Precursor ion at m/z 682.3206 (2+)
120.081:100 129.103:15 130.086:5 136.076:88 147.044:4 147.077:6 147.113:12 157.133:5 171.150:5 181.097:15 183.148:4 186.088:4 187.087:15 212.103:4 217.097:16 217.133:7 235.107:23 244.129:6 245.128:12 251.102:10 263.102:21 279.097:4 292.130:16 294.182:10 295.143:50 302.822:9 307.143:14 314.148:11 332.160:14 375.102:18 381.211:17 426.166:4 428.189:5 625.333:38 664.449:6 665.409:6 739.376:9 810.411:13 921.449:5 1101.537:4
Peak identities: 147.113 y1 | 294.182 y2 | 381.211 y3 | 625.333 y5 | 739.376 y6 | 810.411 y7 | 1101.537 y9 | 263.102 b2 | 426.166 b3 | 129.103 y1-H2O | 130.086 y1-NH3 | 921.449 y8-NH3 | 235.107 a2 | 186.088 internal AN | 212.103 internal NP | 217.133 internal PF-CO | 245.128 internal PF | 251.102 internal DY-CO | 279.097 internal DY | 292.130 internal YQ | 314.148 internal QAN | 332.160 internal PFS | 120.081 Imm-F | 136.076 Imm-Y
First choice: FDYQANPFSFK (secure)
Modified residues: none
Chemical formula: C66H86N14O18
Error: +1.6 ppm
Matched intensity: 71%
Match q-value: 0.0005
Observed mass: 1362.627 Da

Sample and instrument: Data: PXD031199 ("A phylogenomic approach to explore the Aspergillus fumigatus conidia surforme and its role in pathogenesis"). The sample: material: conidial surface peptides (trypsin shaving); medium: potato dextrose agar. Protease for the digest: trypsin. Instrument: Q Exactive HF.